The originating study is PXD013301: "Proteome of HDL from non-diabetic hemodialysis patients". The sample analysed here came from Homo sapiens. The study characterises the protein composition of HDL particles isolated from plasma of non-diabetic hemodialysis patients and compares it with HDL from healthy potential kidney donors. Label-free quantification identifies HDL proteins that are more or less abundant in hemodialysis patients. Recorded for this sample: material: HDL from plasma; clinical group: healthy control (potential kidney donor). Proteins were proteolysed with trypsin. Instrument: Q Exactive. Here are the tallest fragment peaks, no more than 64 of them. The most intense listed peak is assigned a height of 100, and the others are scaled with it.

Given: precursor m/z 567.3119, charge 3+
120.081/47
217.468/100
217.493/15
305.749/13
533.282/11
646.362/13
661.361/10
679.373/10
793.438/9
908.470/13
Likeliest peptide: HLIDSLIDFLNFPR
Certainty: 90%
Modifications: none
Theoretical neutral mass: 1698.9093 Da
Precursor mass error: +2.7 ppm
Neutral mass: 1698.914 Da
Interpreted peaks:
m/z 120.081: imm. F
m/z 533.282: y4
m/z 646.362: y5
m/z 661.361: b6-18
m/z 679.373: b6
m/z 793.438: y6
m/z 908.470: y7